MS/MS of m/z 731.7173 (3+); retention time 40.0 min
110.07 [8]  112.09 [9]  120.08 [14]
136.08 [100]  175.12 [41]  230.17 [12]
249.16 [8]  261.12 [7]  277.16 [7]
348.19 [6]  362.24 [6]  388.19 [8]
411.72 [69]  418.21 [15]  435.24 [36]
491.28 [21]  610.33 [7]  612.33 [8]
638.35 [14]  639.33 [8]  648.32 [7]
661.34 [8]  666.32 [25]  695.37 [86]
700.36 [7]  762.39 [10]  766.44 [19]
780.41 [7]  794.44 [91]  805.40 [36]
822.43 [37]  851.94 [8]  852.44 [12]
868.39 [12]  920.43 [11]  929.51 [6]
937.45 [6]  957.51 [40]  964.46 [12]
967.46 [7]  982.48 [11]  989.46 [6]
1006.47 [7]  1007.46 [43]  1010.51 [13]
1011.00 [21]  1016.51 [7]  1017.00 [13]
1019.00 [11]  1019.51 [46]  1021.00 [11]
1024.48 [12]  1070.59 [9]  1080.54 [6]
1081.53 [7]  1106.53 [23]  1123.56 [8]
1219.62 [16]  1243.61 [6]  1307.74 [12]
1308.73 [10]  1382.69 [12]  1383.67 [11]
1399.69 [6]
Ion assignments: 112.09 [imm(R-NH3)]; 120.08 [imm(F)]; 136.08 [imm(Y)]; 175.12 [y1]; 249.16 [int(YL-CO)]; 261.12 [int(PY)]; 277.16 [int(YL)]; 362.24 [b1]; 411.72 [y7++]; 418.21 [y3-NH3]; 435.24 [y3]; 491.28 [b2]; 638.35 [b3]; 661.34 [y5-NH3]; 695.37 [b4]; 700.36 [y12++]; 766.44 [a5]; 794.44 [b5]; 805.40 [y7-NH3]; 822.43 [y7]; 851.94 [y15++]; 852.44 [y15++ iso1]; 920.43 [y8-NH3]; 929.51 [a6]; 937.45 [y8]; 957.51 [b6]; 1006.47 [y9-H2O]; 1007.46 [y9-NH3]; 1024.48 [y9]; 1070.59 [b7]; 1106.53 [y10-NH3]; 1123.56 [y10]; 1219.62 [y11-NH3]; 1382.69 [y12-NH3]; 1399.69 [y12]
Peptide call: [TMTpro]-GEFGVYLVSDGSSRPYR (prob. 99%)
Molecular formula: C92[13C]7H150N24[15N]2O30
Calculated mass: 2192.1187 Da
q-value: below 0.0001
Source protein: NADH dehydrogenase [ubiquinone] iron-sulfur protein 2, mitochondrial (Ndufs2, Q91WD5)
Species: Mus musculus

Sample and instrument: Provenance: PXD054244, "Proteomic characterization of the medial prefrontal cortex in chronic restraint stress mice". Organism of origin: Mus musculus. Conditions of this sample: material: medial prefrontal cortex. enzyme=trypsin. MS/MS acquired on Orbitrap Fusion Lumos.